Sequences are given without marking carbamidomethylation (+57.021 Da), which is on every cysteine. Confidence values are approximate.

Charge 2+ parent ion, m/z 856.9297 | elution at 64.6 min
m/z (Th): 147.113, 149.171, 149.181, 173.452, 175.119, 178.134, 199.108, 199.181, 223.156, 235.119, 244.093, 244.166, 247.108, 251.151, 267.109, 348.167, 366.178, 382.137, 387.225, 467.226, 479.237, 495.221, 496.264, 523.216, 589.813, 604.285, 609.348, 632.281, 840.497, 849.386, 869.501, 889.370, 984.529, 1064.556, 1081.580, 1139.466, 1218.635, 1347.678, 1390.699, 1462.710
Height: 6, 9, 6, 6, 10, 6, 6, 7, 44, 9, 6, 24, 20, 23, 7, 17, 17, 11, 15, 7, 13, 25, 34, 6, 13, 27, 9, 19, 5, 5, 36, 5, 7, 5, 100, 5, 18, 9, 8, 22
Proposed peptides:
  HIDEHPDFILPHSR [almost certain, 99%]
Theoretical neutral mass: 1711.8431 Da
Error: +1.0 ppm
Intensity explained: 75%
Bonds covered: 9 of 13
From protein: Methionine--tRNA ligase (metG, Q8RE57)
Location: 174-187
Species: Fusobacterium nucleatum
Peak identities: 175.119 = y1; 496.264 = y4; 609.348 = y5; 869.501 = y7; 984.529 = y8; 1081.580 = y9; 1218.635 = y10; 1347.678 = y11; 1462.710 = y12; 251.151 = b2; 366.178 = b3; 495.221 = b4; 632.281 = b5; 479.237 = y4-NH3; 1064.556 = y9-NH3; 348.167 = b3-H2O; 223.156 = a2; 467.226 = a4; 604.285 = a5; 235.119 = int HP; 267.109 = int EH; 382.137 = int DEH

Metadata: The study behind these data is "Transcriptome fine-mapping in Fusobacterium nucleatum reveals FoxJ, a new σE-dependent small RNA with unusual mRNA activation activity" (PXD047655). Source organism: Fusobacterium nucleatum subsp. nucleatum ATCC 23726. Experimental condition: strain: ATCC 23726; material: cells; genome: NZ_CP028109.1. Protein cleavage by trypsin. Spectra were recorded on Orbitrap Fusion using HCD fragmentation.